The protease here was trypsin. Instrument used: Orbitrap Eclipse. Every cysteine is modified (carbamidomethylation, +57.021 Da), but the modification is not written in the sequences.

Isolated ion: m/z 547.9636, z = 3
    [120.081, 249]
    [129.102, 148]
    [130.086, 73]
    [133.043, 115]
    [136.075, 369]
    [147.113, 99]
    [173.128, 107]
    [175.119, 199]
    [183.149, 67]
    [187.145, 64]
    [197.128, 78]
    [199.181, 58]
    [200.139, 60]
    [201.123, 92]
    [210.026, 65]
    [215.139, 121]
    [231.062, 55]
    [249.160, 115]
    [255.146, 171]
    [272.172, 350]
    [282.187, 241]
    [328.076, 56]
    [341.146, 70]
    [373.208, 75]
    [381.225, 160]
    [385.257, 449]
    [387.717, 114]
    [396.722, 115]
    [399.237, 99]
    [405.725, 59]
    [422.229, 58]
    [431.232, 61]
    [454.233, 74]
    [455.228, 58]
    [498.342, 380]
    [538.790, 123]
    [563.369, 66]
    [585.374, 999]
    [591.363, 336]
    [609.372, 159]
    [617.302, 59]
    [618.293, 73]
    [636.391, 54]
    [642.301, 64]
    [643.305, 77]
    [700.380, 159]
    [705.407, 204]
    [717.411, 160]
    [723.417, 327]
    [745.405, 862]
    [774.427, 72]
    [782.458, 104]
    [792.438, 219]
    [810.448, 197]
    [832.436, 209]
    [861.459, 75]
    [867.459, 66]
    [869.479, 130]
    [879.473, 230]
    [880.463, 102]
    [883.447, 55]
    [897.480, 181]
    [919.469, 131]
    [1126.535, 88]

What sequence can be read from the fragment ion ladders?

The neutral mass of the precursor (m/z 547.9636, 3+) is 1640.869 Da.

y series, reading in from the C-terminus, initial value water plus a proton (19.018):
y1 175.119: +156.101 = R
y2 272.172: +97.053 = P
y3 385.257: +113.085 = L/I
y4 498.342: +113.085 = L/I
y5 585.374: +87.032 = S
y6 745.405: +160.031 = C(+57.02)
y7 832.436: +87.031 = S
y8 919.469: +87.033 = S
Mass difference, last y ion to MH+: 722.41 = unidentified residues

From the N-terminus, the b series, with one proton (1.007) as its origin:
b 399.237: +398.230 = unidentified residues
b 609.372: +210.135 = possibly L/I + P (order not shown)
b 723.417: +114.045 = N
b 810.448: +87.031 = S
b 897.480: +87.032 = S

Combined: [gap 398.230][gap 210.135]NSSCSLLPR. These steps give only the mass of each gap. Any L could be I.

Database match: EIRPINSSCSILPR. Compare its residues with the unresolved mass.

398.230 Da is EIR, whose residues add up to 398.228.
210.135 Da is PI, whose residues add up to 210.137.
Total: 1640.867 Da calculated, 1640.869 Da from the precursor.

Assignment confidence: high, 99%
Annotation: 133.043 -> Imm-C(cam); 173.128 -> internal SI-CO; 175.119 -> y1+; 201.123 -> internal SI; 215.139 -> a2+; 255.146 -> y2-NH3+; 272.172 -> y2+; 373.208 -> y6++; 381.225 -> b3-H2O+; 385.257 -> y3+; 396.722 -> b7-H2O++; 399.237 -> b3+; 405.725 -> b7++; 498.342 -> y4+; 585.374 -> y5+; 591.363 -> b5-H2O+; 609.372 -> b5+; 700.380 -> y12++; 705.407 -> b6-H2O+; 723.417 -> b6+; 745.405 -> y6+; 782.458 -> a7+; 792.438 -> b7-H2O+; 810.448 -> b7+; 832.436 -> y7+; 879.473 -> b8-H2O+; 897.480 -> b8+; 919.469 -> y8+; 1126.535 -> b10-H2O+